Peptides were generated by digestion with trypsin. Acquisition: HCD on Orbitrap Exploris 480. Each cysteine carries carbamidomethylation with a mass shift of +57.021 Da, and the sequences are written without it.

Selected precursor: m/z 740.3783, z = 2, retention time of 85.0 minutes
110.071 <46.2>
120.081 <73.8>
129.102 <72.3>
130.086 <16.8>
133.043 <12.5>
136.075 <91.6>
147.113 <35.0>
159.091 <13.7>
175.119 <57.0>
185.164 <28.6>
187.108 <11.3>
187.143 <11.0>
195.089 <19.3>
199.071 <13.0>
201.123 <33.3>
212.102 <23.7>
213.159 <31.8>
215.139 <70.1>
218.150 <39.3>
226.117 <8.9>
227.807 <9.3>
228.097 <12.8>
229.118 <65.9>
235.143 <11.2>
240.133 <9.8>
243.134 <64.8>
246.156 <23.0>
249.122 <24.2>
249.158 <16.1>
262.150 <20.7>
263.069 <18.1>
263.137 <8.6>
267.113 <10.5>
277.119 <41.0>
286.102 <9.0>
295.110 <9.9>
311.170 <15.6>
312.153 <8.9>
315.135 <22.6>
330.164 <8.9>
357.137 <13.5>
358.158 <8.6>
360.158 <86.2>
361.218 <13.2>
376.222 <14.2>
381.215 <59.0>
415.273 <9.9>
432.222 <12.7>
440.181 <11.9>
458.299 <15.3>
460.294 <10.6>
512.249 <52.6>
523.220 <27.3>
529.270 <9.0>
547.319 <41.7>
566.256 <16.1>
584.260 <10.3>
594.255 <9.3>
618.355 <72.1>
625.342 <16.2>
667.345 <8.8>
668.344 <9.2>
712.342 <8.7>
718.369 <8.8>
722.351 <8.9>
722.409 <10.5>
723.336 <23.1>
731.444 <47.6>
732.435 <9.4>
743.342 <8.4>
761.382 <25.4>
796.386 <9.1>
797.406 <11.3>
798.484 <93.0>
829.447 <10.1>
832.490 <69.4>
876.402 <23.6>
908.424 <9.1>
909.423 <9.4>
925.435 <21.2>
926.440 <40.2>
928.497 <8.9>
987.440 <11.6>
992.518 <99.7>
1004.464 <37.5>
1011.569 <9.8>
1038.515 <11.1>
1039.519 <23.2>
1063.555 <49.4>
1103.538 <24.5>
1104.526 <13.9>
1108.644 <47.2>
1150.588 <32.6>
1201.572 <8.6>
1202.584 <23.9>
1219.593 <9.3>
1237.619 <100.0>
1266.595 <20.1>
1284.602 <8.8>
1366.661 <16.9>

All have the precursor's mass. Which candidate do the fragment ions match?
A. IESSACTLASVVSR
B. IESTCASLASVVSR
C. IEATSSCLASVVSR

Answer: A
Ion matches (b and y): 14 for A, 12 for B and 10 for C.

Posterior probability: 99%
Annotation: y(1) (175.119), y(2) (262.150), y(3) (361.218), y(5) (547.319), y(6) (618.355), y(7) (731.444), y(8) (832.490), y(9) (992.518), y(10) (1063.555), y(11) (1150.588), y(12) (1237.619), y(13) (1366.661), b(2) (243.134), b(3) (330.164), b(3)-H2O (312.153), a(2) (215.139), Imm-C(cam) (133.043)